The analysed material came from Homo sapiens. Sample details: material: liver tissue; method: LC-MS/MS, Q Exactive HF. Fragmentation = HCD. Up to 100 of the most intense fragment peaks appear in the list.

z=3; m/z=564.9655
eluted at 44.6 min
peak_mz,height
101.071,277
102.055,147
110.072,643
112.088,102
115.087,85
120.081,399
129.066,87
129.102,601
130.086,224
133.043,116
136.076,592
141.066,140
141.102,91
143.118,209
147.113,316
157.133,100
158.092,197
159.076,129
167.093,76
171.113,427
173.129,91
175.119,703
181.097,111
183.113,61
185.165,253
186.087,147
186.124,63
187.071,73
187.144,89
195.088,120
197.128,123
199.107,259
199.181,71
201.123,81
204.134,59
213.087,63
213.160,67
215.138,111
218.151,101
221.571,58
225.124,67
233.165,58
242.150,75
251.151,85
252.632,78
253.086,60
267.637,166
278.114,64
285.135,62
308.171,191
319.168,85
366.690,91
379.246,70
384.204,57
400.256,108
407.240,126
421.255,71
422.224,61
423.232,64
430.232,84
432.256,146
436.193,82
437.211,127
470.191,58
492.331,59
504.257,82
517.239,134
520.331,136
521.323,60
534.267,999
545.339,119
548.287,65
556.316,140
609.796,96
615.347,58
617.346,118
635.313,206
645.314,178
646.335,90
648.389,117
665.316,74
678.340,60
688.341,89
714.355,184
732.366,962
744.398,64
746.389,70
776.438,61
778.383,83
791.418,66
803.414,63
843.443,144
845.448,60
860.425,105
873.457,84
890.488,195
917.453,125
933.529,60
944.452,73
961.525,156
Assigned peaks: 175.119 (y1 +R); 437.211 (y3 +FD); 534.267 (y4 +P); 267.637 (y4++); 635.313 (y5 +T); 732.366 (y6 +P); 366.690 (y6++); 803.414 (y7 +A); 860.425 (y8 +G); 917.453 (y9 +G); 213.160 (b2 +VL); 407.240 (b4 +GH); 520.331 (b5 +L); 648.389 (b6 +Q); 776.438 (b7 +Q); 890.488 (b9 +GG); 961.525 (b10 +A); 158.092 (y1-NH3); 517.239 (y4-NH3); 714.355 (y6-H2O); 873.457 (b9-NH3); 185.165 (a2); 379.246 (a4); 492.331 (a5); 933.529 (a10); 129.066 (int GA); 143.118 (int LG-CO); 167.093 (int GH-CO); 171.113 (int LG); 181.097 (int PT-H2O); 186.087 (int QG); 195.088 (int GH); 199.107 (int PT); 242.150 (int LQ); 251.151 (int HL); 308.171 (int LGH); 421.255 (int LGHL); 101.071 (imm. Q); 110.072 (imm. H); 112.088 (imm. R-NH3); 120.081 (imm. F)
Suggested sequence: VLGHLQQGGAPTPFDR
Probability correct: 0.99
Monoisotopic mass: 1691.8744 Da
Error: +0.2 ppm
From protein: ATP-dependent 6-phosphofructokinase, liver type (PFKL, P17858)
Taxon: Homo sapiens
Precursor neutral mass: 1691.875 Da
Stretches of unproven order: V1-L2, G3-H4, F14-D15